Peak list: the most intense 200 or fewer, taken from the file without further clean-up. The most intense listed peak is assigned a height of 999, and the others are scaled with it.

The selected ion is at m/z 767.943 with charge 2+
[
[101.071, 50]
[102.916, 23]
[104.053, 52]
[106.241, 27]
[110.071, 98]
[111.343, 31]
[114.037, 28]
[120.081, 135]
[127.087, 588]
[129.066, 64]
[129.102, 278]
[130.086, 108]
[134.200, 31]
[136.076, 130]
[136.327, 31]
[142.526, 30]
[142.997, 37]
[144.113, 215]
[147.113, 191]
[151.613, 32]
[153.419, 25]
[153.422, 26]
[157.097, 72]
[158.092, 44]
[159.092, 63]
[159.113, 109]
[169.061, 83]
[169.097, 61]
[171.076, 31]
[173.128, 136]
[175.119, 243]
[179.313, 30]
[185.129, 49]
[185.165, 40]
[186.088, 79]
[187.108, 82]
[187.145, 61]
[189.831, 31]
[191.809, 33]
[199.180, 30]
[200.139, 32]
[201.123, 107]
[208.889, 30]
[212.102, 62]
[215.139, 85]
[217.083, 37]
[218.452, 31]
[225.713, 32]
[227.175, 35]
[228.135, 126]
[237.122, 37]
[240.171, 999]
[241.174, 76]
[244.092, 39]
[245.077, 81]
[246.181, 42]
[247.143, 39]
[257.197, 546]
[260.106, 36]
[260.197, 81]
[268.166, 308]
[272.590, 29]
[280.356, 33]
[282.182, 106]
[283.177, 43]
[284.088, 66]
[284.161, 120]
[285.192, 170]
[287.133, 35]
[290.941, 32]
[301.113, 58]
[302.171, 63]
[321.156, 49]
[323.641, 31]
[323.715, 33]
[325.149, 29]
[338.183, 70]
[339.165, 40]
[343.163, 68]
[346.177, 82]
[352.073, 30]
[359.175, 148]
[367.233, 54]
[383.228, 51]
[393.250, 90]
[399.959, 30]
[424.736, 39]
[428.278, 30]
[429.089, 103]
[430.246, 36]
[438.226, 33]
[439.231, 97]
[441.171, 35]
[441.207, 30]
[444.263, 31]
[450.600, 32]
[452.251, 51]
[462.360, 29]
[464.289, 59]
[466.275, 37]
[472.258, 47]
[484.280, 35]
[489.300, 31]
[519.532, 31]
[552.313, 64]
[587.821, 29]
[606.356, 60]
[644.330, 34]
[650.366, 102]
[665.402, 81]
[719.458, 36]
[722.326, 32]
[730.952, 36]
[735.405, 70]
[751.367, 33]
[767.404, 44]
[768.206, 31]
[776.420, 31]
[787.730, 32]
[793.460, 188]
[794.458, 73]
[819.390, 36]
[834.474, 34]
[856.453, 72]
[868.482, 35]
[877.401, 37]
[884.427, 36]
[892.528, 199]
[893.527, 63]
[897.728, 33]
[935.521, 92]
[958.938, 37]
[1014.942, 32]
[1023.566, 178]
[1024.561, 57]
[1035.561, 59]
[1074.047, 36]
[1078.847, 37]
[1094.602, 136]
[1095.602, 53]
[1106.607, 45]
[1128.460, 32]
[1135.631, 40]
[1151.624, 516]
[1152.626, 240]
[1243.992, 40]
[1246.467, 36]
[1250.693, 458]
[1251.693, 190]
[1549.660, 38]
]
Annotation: 175.119 y1 +R, 338.183 y2 +Y, 439.231 y3 +T, 552.313 y4 +I, 665.402 y5 +I, 793.460 y6 +Q, 892.528 y7 +V, 1023.566 y8 +M, 1094.602 y9 +A, 1151.624 y10 +G, 1250.693 y11 +V, 285.192 b2 +[+43.0058]-KI, 158.092 y1-17, 321.156 y2-17, 268.166 b2-17, 367.233 b3-17, 144.113 a1, 257.197 a2, 228.135 int(VGA), 260.106 int(GAM), 359.175 int(MVQ), 472.258 int(MVQI), 101.071 imm Q, 104.053 imm M, 136.076 imm Y, 794.458 y6 isotope, 893.527 y7 isotope, 1024.561 y8 isotope, 1095.602 y9 isotope, 1152.626 y10 isotope, 1251.693 y11 isotope
Peptide call: [+43.0058]-KIVGAMVQIITYR
Confidence: firm
Not ruled out: none close
Elemental formula: C69H119N19O18S | Calculated mass: 1533.8701 Da | Share of listed intensity explained: 39% | Cleavages seen: 11 of 12 | From protein: Myeloperoxidase (MPO, P05164) | Location: 448-460 | Organism: Homo sapiens | Measured neutral mass: 1533.871 Da | Order not fixed by the main ion series: K1-I2

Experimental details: This sample is of Homo sapiens origin. The sample: clinical group: histologically normal; time: adult; material: monocytes; extract: SDS-PAGE gel protein fractionation; method: gel fractionation, LTQ Orbitrap Velos; fraction: 24. The proteins had been digested by trypsin. The experiment used HCD for fragmentation.